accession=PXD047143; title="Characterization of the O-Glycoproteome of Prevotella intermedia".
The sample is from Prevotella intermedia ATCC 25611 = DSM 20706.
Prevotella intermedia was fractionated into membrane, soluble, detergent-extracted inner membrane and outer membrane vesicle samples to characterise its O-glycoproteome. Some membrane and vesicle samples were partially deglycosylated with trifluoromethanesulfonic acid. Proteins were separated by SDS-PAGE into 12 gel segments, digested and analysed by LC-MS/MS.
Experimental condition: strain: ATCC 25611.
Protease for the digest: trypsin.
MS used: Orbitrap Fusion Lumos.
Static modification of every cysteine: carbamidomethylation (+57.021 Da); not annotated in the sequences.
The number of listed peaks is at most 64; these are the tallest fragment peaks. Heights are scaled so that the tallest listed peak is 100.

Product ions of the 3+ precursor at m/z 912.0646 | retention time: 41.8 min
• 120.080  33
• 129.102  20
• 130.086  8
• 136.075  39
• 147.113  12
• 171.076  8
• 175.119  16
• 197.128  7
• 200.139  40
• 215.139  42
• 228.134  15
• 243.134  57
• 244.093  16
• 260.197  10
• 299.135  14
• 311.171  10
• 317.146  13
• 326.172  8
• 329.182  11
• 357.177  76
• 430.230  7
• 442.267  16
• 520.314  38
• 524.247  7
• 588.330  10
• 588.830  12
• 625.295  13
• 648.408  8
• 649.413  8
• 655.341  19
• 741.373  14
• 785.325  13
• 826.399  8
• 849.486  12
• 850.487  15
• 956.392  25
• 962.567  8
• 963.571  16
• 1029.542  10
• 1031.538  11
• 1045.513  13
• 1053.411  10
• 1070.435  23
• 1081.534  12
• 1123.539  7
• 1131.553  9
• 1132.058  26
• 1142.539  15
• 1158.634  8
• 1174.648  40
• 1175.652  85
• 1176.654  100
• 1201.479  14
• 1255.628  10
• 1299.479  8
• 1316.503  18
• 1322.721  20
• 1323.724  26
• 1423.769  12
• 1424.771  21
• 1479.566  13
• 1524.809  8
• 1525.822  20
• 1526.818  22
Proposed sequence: STQLFWHQNIYDMNGNCTSFDR (very high)
PTMs: only the fixed ones | Chemical formula: C118H168N34O38S2 | Calculated monoisotopic mass: 2733.1700 Da | Backbone bonds with an ion: 12 of 21 | Residues the ladder does not order: S1-Q3, F5-N9, G15-N16, S19-D21
Fragment assignments:
120.080: imm F
136.075: imm Y
171.076: b(2)-H2O
175.119: y(1)
299.135: b(3)-H2O
317.146: b(3)
430.230: b(4)
524.247: y(4)
625.295: y(5)
785.325: y(6)
956.392: y(8)
1053.411: y(9)-NH3
1070.435: y(9)
1142.539: b(9)
1201.479: y(10)
1255.628: b(10)
1299.479: y(11)-NH3
1316.503: y(11)
1479.566: y(12)